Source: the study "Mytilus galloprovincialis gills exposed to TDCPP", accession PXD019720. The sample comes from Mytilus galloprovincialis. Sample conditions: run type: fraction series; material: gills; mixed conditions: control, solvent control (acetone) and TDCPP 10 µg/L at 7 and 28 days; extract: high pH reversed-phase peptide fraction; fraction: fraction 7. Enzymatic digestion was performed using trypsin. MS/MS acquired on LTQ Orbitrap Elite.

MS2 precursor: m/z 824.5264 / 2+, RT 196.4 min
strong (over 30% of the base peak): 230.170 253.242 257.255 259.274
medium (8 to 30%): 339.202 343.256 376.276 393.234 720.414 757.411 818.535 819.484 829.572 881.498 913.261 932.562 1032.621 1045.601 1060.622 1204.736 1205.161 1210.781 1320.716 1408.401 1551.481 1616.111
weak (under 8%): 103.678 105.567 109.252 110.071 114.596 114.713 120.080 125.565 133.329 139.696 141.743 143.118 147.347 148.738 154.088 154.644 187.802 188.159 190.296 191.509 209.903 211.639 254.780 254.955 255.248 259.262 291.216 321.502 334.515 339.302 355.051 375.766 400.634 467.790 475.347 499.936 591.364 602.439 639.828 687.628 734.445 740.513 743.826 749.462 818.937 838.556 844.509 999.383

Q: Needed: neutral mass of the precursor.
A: 1647.038 Da, found by subtracting 1.00728 from the m/z and multiplying the difference by 2.

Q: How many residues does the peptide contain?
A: It has 10 residues.

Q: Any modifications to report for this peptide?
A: Yes. Modification list: a TMT 6/10/11-plex tag on the N-terminus and a TMT 6/10/11-plex tag on K10.

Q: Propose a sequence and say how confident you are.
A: [TMT6plex]-LTFEVLQIVK[TMT6plex] - 99%

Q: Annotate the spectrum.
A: 120.080 imm F | 230.170 tag ion | 343.256 b1 | 376.276 y1 | 475.347 y2 | 591.364 b3 | 720.414 b4 | 819.484 b5 | 829.572 y5 | 932.562 b6 | 1060.622 b7 | 1204.736 y8

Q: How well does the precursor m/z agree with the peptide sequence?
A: The calculated m/z is 824.5261, so the error is +0.3 ppm.

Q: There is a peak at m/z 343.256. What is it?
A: The identity of the m/z 343.256 peak is b1: the first residue (L), charge 1+.

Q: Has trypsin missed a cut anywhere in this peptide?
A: There are none.